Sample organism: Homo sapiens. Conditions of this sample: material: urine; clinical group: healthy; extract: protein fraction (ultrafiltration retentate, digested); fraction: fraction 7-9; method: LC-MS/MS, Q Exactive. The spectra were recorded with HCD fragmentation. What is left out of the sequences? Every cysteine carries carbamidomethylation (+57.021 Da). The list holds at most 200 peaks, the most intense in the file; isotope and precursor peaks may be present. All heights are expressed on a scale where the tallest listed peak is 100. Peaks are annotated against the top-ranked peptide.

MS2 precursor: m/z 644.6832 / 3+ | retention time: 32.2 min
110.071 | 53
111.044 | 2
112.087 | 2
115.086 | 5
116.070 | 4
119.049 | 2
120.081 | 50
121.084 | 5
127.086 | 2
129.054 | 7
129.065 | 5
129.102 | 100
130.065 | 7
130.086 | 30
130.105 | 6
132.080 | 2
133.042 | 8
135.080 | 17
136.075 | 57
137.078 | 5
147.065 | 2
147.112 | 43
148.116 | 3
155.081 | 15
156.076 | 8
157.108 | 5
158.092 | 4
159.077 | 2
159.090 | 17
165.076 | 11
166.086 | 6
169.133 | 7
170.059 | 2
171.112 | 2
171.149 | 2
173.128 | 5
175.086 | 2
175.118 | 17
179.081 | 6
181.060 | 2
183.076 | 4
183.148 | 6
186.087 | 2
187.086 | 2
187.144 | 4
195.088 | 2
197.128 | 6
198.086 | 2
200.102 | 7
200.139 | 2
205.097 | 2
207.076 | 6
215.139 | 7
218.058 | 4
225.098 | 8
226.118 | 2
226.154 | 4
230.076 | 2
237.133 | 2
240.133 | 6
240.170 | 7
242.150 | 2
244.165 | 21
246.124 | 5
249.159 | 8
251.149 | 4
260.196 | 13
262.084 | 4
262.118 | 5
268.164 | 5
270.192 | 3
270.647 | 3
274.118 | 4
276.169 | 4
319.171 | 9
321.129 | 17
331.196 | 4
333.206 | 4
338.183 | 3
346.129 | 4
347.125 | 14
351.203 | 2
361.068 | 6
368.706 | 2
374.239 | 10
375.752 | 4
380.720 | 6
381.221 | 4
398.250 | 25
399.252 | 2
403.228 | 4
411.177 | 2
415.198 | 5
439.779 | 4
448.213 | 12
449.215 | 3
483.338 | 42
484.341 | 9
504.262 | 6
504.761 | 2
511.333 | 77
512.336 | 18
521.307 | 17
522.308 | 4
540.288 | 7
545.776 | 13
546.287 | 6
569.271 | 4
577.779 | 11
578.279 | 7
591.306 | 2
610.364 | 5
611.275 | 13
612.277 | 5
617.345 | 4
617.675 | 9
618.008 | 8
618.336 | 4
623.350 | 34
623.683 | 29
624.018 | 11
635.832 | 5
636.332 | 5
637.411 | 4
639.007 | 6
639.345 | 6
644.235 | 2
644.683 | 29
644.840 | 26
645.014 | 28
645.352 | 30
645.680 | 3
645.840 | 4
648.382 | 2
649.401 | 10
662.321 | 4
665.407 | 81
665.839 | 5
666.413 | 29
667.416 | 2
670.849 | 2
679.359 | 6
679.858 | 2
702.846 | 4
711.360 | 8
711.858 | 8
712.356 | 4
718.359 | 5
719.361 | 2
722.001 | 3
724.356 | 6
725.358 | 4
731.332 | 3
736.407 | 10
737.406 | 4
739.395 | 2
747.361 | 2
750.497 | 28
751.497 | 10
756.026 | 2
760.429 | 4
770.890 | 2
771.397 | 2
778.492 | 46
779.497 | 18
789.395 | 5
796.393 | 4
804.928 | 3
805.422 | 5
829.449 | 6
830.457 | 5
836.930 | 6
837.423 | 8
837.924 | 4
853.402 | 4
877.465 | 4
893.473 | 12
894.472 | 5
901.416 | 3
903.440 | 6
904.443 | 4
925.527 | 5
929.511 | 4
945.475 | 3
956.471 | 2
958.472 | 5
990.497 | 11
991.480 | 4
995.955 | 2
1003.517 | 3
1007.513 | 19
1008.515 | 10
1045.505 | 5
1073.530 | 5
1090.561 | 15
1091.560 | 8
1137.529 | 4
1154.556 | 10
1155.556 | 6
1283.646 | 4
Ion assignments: 147.112 y1, 260.196 y2, 374.239 y3, 521.307 y4, 649.401 y5, 893.473 y7, 1007.513 y8, 504.262 y8++, 1154.556 y9, 577.779 y9++, 711.360 y12++, 270.192 b2, 398.250 b3, 511.333 b4, 665.407 b6, 333.206 b6++, 778.492 b7, 925.527 b8, 1283.646 b11, 836.930 b14++, 129.102 y1-H2O, 130.086 y1-NH3, 760.429 y6-H2O, 380.720 y6-H2O++, 990.497 y8-NH3, 1137.529 y9-NH3, 545.776 y9-CH4SO++, 569.271 y9-NH3++, 679.359 y12-CH4SO++, 702.846 y12-NH3++, 127.086 b2-NH3++, 648.382 b6-NH3, 770.890 b13-H2O++, 483.338 a4, 637.411 a6, 750.497 a7, 623.350 parent-CH4SO+++, 639.007 parent-NH3+++, 644.683 parent+++, 268.164 internal IPG, 415.198 internal PGIM(+15.99), 112.087 immonium R-NH3, 120.081 immonium F, 121.084 immonium F M+1, 130.105 y1-H2O M+1, 148.116 y1 M+1, 381.221 y6-H2O++ M+1, 399.252 b3 M+1, 484.341 a4 M+1, 504.761 y8++ M+1, 512.336 b4 M+1, 522.308 y4 M+1, 578.279 y9++ M+1, 623.683 parent-CH4SO+++ M+1, 624.018 parent-CH4SO+++ M+2, 639.345 parent-NH3+++ M+1, 645.014 parent+++ M+1, 645.352 parent+++ M+2, 666.413 b6 M+1, 667.416 b6 M+2, 679.858 y12-CH4SO++ M+1, 711.858 y12++ M+1, 712.356 y12++ M+2, 751.497 a7 M+1, 771.397 b13-H2O++ M+1, 779.497 b7 M+1, 894.472 y7 M+1, 1008.515 y8 M+1, 1155.556 y9 M+1
Candidates, best first:
1) RIQIPGIM(+15.99)NDEKFNLK - near certain, 99%
PTMs: oxidation on M8; Molecular formula: C85H142N24O25S; Monoisotopic mass: 1931.0299 Da; Precursor mass error: -1.1 ppm; Bond coverage: 12 of 15; Source protein: Hepatitis A virus cellular receptor 2 (HAVCR2, Q8TDQ0); Species: Homo sapiens; Residues whose order the peaks leave open: R1-I2, P5-G6, D10-E11